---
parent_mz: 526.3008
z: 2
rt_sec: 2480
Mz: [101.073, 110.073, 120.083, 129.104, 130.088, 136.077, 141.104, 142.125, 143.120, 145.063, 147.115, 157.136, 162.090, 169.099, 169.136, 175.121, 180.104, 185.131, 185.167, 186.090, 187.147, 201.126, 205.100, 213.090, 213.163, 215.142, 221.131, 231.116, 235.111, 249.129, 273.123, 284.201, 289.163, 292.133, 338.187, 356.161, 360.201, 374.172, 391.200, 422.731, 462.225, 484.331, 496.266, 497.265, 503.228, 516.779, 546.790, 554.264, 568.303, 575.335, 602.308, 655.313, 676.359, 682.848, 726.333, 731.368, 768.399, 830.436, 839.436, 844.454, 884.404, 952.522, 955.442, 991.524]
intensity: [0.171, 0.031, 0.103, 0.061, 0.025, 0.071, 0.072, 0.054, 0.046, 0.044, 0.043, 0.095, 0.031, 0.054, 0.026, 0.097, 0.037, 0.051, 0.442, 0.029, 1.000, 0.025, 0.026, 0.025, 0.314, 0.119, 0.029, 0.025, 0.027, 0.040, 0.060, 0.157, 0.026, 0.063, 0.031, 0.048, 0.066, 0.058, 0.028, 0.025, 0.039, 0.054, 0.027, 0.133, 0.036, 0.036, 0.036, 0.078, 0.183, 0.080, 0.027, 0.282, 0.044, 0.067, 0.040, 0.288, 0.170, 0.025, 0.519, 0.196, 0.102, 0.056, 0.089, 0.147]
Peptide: VLAITYSER [0.99]
Modified residues: none
Calculated mass: 1050.5710 Da
Matched intensity: 35%
From protein: Pyruvate kinase (pyk, A0AB35G0F5)
Location: 398-406
Specificity: one end was not made by the enzyme
Residues whose order the peaks leave open: S7-E8
Peak assignments: 136.077 = imm. Y; 175.121 = y1+; 185.167 = a2+; 213.163 = b2+; 284.201 = b3+; 374.172 = y3-NH3+; 391.200 = y3+; 554.264 = y4+; 655.313 = y5+; 768.399 = y6+; 839.436 = y7+; 952.522 = y8+

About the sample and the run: Sample details: material: bacterial cells; medium: meat simulation medium; time: exponential growth phase. Proteins were digested with trypsin. Fragmentation: HCD; instrument: Q Exactive HF-X.